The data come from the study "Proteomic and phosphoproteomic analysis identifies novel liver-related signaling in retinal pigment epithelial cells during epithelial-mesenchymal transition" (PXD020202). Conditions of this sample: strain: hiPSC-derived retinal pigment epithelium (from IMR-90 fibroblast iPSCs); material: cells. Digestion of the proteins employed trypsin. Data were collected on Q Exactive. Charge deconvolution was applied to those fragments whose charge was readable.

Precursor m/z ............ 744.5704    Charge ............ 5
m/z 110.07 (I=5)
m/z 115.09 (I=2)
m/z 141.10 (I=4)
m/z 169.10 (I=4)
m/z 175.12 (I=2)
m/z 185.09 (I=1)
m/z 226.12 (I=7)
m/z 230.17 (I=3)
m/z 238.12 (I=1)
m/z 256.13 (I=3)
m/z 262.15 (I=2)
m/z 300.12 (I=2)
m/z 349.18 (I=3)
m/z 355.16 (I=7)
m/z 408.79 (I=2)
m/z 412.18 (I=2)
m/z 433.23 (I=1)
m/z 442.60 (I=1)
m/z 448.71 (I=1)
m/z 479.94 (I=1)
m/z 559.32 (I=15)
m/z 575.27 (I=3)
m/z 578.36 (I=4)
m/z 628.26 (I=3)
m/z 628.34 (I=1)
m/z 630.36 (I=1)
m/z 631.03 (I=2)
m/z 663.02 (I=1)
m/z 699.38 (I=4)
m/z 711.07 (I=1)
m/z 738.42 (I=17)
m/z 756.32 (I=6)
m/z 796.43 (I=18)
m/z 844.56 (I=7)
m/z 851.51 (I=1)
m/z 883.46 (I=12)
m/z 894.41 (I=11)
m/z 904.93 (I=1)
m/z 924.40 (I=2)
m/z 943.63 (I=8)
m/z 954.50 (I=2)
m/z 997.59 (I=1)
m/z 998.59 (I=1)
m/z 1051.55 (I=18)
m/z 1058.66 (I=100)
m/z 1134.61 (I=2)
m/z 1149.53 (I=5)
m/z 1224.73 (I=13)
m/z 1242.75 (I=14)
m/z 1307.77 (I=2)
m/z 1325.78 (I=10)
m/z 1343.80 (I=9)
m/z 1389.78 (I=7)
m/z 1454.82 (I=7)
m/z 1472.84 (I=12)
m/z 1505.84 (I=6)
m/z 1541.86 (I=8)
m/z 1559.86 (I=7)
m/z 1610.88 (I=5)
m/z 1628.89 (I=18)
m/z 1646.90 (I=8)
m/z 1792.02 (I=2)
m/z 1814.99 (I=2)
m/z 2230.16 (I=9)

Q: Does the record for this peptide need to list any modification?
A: Yes. Mods: a TMT 6/10/11-plex tag on the N-terminus, a TMT 6/10/11-plex tag on K1 and phosphorylation on S27.

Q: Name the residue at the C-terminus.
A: Arginine, i.e. R.

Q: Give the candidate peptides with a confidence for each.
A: [TMT6plex]-K[TMT6plex]ASVVDPSTESSPAPQEGSEQPASPAS[Phospho]PLSSR (prob. 99%)

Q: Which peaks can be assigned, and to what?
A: 141.10: int. PA-CO, 169.10: int. PA, 175.12: y1, 185.09: int. PS, 226.12: int. PQ, 230.17: whole tag, 238.12: int. SPA-H2O, 256.13: int. SPA, 262.15: y2, 300.12: int. DPS, 349.18: y3, 355.16: int. PQE, 412.18: int. PQEG, 559.32: y5, 575.27: y11²⁺, 578.36: b7²⁺, 628.26: int. PQEGSE, 628.34: y6-H3PO4, 699.38: y7-H3PO4, 796.43: y8-H3PO4, 844.56: b4, 883.46: y9-H3PO4, 894.41: y8, 943.63: b5, 954.50: y10-H3PO4, 1051.55: y11-H3PO4, 1058.66: b6, 1149.53: y11, 1224.73: b8-H2O, 1242.75: b8, 1325.78: b9-H2O, 1343.80: b9, 1454.82: b10-H2O, 1472.84: b10, 1541.86: b11-H2O, 1559.86: b11, 1628.89: b12-H2O, 1646.90: b12, 1814.99: b14